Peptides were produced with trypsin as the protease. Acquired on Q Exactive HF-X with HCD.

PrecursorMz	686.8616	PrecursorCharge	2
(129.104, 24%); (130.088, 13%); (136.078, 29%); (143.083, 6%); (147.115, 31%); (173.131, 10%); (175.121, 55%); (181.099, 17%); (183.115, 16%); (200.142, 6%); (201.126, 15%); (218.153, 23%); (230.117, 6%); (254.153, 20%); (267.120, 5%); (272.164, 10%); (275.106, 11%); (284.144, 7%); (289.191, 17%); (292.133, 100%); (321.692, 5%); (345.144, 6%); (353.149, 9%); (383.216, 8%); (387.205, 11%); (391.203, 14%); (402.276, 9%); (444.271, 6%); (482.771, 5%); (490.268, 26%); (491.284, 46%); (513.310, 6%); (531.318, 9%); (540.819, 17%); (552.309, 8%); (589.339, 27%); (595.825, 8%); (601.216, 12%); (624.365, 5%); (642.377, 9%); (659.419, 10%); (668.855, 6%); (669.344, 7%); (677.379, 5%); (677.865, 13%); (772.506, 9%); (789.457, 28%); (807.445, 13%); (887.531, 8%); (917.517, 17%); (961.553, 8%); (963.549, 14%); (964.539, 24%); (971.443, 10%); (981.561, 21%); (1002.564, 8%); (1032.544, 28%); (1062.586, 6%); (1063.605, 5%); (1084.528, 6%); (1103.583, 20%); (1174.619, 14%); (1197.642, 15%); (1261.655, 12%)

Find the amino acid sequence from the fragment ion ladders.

Precursor m/z 686.8616, charge 2+, neutral mass 1371.709 Da.

y series, read from the C-terminus, starting from water plus a proton (19.018):
y1 147.115: +128.097 = K
y2 218.153: +71.038 = A
y3 289.191: +71.038 = A
y4 402.276: +113.085 = L/I
y5 531.318: +129.042 = E
y6 659.419: +128.101 = K
y7 772.506: +113.087 = L/I
y8 887.531: +115.025 = D
y9 1002.564: +115.033 = D
From: last y ion; to: whole peptide (MH+); difference: 370.15 = unidentified residues

b series, read from the N-terminus, beginning at a proton (1.007):
b 601.216: +600.209 = unidentified residues
b 971.443: +370.227 = unidentified residues
b 1084.528: +113.085 = L/I
From the last b ion to the whole peptide (MH+, less water): 270.18 = unidentified residues

Sequence with mass gaps: <gap 370.15>DDLKELAAK. Mass does not tell L from I, so L stands for either.

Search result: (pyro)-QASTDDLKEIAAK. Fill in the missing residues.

Gap 370.15 -> (pyro)-QAST (370.149)
The peptide's calculated mass is 1371.688 Da.

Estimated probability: 99%
Annotation: 129.104 y1-H2O, 130.088 y1-NH3, 147.115 y1, 200.142 y2-H2O, 201.126 y2-NH3, 218.153 y2, 272.164 y3-NH3, 289.191 y3, 353.149 b4-H2O, 402.276 y4, 444.271 y8++, 513.310 y5-H2O, 531.318 y5, 552.309 y10++, 595.825 y11++, 601.216 b6, 659.419 y6, 772.506 y7, 887.531 y8, 971.443 b9, 1002.564 y9, 1084.528 b10